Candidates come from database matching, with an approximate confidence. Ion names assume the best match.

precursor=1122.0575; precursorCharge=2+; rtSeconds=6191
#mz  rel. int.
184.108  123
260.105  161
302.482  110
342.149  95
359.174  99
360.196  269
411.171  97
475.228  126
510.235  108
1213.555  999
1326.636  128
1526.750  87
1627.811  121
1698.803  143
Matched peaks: y3 (360.196), y4 (475.228), y10 (1213.555), y11 (1326.636), y13 (1526.750), y14 (1627.811), b2 (260.105), b3 (359.174), b3-17 (342.149)
First choice: QMVSVATSLIPFLEHDDANR
How sure: good, 90%
Close rivals: n/a
Modified residues: none
Monoisotopic mass: 2242.1052 Da
Precursor error: -2.1 ppm
Intensity explained: 78%
Neutral mass: 2242.100 Da
Residues the ladder does not order: Q1-M2, S4-A6, S8-L9, P11-D16, A18-R20

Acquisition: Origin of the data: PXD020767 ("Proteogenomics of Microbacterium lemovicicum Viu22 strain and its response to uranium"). The sample derives from Microbacterium sp. LEw-1055. Conditions of this sample: strain: Viu22. Digestion protease: trypsin. Acquisition was done on Q Exactive HF.